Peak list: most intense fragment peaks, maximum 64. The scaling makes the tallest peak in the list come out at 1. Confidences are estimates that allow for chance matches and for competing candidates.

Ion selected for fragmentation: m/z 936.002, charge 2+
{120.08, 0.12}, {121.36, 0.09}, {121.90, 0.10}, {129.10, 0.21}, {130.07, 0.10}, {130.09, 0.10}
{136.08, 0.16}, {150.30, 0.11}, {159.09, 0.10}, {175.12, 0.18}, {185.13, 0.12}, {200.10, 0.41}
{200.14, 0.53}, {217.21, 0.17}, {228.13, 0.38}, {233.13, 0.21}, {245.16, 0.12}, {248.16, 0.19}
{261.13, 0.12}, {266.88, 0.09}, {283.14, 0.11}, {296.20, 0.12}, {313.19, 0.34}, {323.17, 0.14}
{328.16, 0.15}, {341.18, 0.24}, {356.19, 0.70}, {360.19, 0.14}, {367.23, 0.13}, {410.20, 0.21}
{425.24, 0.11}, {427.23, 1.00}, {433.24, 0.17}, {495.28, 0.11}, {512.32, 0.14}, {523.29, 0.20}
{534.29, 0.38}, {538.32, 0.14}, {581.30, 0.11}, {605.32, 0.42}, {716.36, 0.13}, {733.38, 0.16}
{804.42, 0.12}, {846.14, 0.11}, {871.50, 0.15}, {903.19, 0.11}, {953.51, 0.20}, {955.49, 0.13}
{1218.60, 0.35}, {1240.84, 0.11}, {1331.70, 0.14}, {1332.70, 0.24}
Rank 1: NLQAILSQAQAQATNATK - firm
Mods: none | Monoisotopic mass: 1869.9908 Da | Backbone bonds with an ion: 11 of 17 | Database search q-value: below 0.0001 | From protein: HlyD-family secretion protein (PMI3432, B4F2J9) | Neutral mass: 1869.989 Da | Residues whose order the peaks leave open: N1-L2, S7-Q10, N15-A16, T17-K18
Identified fragments: b4+ (427.23) | b3+ (356.19) | a2+ (200.14) | y6+ (605.32) | internal QA (200.10) | y5+ (534.29) | b2+ (228.13) | y12+ (1218.60) | internal LQA (313.19) | b4-NH3+ (410.20) | y1-H2O+ (129.10) | b5-NH3+ (523.29) | y2+ (248.16) | y4+ (433.24) | y7+ (733.38) | internal QAQ (328.16) | y13+ (1331.70) | y7-NH3+ (716.36) | internal AI (185.13) | y8+ (804.42) | y1-NH3+ (130.09)

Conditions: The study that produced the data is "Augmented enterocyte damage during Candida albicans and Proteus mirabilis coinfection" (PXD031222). Species in the dataset: Candida albicans and Proteus mirabilis HI4320. Conditions of this sample: strain: HI4320; medium: KBM cell culture medium; treatment: none (unconditioned medium); time: 5 h. The sample was digested using trypsin. The mass spectrometer was Q Exactive HF.